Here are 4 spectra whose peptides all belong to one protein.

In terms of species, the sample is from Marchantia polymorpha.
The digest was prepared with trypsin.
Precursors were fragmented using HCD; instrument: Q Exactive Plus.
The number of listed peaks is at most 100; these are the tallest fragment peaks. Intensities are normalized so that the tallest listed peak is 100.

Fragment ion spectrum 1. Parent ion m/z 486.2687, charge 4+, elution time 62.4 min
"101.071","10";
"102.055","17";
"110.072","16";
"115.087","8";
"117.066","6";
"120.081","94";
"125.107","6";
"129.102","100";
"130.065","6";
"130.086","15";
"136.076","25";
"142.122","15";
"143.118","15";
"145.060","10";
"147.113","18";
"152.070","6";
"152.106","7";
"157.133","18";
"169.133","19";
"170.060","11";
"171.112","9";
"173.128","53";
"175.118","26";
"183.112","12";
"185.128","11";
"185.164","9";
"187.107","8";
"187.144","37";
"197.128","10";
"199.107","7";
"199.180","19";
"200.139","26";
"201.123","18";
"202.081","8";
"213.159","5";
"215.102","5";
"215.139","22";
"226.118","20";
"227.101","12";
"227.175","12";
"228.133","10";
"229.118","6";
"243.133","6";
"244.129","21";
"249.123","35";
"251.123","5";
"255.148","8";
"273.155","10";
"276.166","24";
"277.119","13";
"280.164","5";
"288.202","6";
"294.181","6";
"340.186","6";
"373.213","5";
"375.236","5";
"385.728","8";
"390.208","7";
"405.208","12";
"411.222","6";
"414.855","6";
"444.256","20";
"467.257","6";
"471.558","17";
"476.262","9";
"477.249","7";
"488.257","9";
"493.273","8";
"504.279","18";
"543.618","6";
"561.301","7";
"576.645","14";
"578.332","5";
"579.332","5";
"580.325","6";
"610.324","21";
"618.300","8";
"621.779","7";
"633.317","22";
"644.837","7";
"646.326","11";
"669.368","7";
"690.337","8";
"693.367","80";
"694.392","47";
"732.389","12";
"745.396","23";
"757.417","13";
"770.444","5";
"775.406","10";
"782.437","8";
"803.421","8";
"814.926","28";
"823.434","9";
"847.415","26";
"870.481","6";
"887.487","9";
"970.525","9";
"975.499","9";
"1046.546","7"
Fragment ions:
ion	m/z
y1 +R	175.118
y2 +T	276.166
y3 +E	405.208
y4 +V	504.279
y5 +E	633.317
y6 +V	732.389
y7 +D	847.415
y8 +K	975.499
y8++	488.257
y9 +A	1046.546
y10++ +L	580.325
y11++ +E	644.837
y12++ +P	693.367
y13++ +K	757.417
y14++ +D	814.926
y14+++	543.618
y15+++ +V	576.645
y16+++ +T	610.324
b2 +LT	215.139
y4-NH3++	244.129
b2-H2O	197.128
b4-H2O	411.222
a2	187.144
int PEL	340.186
E immonium	102.055
What it could be:
1) LTVDKPELAKDVEVETR: 0.99

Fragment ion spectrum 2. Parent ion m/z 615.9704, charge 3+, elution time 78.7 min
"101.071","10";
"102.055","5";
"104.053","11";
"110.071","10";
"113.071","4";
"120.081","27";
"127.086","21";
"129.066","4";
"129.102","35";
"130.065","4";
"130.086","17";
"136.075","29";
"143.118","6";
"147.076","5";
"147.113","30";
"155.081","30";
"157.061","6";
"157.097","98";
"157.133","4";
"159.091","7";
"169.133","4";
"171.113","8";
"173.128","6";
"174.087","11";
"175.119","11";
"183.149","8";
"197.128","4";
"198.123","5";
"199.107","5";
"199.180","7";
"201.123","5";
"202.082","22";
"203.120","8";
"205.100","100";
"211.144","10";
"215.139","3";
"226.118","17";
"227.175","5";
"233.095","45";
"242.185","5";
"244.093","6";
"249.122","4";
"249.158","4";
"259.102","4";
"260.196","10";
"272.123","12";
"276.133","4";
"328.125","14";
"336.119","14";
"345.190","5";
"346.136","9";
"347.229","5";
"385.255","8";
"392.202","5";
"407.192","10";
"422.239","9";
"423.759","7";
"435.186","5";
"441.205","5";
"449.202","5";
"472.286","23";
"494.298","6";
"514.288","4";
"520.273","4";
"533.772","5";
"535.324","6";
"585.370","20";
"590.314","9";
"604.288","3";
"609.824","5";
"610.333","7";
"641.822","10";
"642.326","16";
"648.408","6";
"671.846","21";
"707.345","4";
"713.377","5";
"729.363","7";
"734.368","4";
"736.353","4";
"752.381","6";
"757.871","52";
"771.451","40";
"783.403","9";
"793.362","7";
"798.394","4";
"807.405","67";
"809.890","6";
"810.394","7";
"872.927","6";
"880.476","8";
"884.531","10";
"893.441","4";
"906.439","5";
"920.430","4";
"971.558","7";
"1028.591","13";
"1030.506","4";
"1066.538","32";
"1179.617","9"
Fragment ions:
ion	m/z
y1 +K	147.113
y2 +L	260.196
y3 +S	347.229
y4 +F	494.298
y6 +EE	752.381
y7 +K	880.476
y9 +GE	1066.538
y9++	533.772
y10 +L	1179.617
y10++	590.314
y11++ +Y	671.846
y12++ +D	729.363
y13++ +G	757.871
y14++ +V	807.405
y15++ +M	872.927
b2 +TM	233.095
y1-H2O	129.102
y1-NH3	130.086
y2-H2O	242.185
y6-H2O	734.368
y14-H2O++	798.394
a2	205.100
int LG-CO	143.118
int VG	157.097
int LG	171.113
int SL-CO	173.128
int SL	201.123
int VGD	272.123
int GDY	336.119
int VGDY	435.186
int GDYL	449.202
E immonium	102.055
M immonium	104.053
F immonium	120.081
Y immonium	136.075
What it could be:
1) TMVGDYLGEKEEFSLK: 0.99
Looks chimeric with: NSGSIWLSPIR, charge 2, m/z 615.34; its peaks: y1 175.119, b2 202.082, b3 259.102, b4 346.136, y3 385.255, y4 472.286, y5 585.370, y6 771.451, y7 884.531, y8 971.558, y9 1028.591

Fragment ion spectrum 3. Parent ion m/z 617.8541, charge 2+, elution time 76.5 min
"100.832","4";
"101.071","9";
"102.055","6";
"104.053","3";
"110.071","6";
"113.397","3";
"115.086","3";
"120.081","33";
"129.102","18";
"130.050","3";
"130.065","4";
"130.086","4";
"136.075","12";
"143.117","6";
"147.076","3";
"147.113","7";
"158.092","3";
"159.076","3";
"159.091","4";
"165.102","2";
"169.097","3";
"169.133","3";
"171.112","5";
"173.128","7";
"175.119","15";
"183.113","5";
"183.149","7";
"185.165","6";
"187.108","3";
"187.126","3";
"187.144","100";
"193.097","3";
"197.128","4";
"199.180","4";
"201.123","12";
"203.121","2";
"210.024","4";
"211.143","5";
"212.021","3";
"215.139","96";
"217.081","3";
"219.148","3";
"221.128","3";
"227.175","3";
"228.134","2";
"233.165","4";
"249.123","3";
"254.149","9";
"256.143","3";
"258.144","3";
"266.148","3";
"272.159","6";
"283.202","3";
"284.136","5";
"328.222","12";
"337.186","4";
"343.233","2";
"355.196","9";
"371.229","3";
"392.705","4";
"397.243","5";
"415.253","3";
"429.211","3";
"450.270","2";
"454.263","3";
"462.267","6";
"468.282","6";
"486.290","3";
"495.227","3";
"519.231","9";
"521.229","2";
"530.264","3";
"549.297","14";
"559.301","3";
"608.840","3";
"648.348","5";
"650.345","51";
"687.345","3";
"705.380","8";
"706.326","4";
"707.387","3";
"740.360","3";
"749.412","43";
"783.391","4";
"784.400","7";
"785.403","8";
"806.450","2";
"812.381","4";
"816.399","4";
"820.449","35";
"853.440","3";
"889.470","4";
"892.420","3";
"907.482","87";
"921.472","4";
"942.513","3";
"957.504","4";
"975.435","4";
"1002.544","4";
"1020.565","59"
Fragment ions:
ion	m/z
y1 +R	175.119
y4 +SSL	462.267
y5 +S	549.297
y6 +T	650.345
y7 +V	749.412
y8 +A	820.449
y9 +S	907.482
y10 +L	1020.565
b2 +TL	215.139
b3 +L	328.222
b4 +S	415.253
b5 +A	486.290
y1-NH3	158.092
y9-H2O	889.470
b2-H2O	197.128
b4-H2O	397.243
b5-H2O	468.282
a2	187.144
int AV-CO	143.117
int SA	159.076
int AV	171.112
int LS-CO	173.128
int LS-H2O	183.113
int LL-CO	199.180
int LS	201.123
int LL	227.175
int LSA-H2O	254.149
int SAV	258.144
int LSA	272.159
int LSAV	371.229
What it could be:
1) TLLSAVTSSSLR: 0.99

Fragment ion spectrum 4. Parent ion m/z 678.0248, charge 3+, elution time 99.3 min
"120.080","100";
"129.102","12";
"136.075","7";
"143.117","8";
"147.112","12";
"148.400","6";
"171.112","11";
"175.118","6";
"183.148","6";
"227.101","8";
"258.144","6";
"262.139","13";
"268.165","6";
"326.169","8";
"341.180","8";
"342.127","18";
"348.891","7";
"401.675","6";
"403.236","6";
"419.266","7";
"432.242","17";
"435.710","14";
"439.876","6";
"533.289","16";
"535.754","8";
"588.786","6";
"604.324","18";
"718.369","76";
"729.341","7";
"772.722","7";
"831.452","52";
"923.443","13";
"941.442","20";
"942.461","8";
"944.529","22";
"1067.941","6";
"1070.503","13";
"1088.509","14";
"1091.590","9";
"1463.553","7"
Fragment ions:
ion	m/z
y1 +K	147.112
y2 +D	262.139
y4 +GL	432.242
y5 +T	533.289
y6 +A	604.324
y7 +N	718.369
y8 +I	831.452
y9 +L	944.529
y10 +F	1091.590
b2 +LG	171.112
b3 +S	258.144
b10	941.442
b11 +F	1088.509
y1-H2O	129.102
b4-H2O	341.180
b10-H2O	923.443
b11-H2O	1070.503
a2	143.117
int PE	227.101
int PED	342.127
F immonium	120.080
What it could be:
1) LGSTPEDVAAFLINATGLDK: 0.99

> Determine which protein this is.
SEC7 domain-containing protein (AXG93_2637s1050, A0A176VEI4).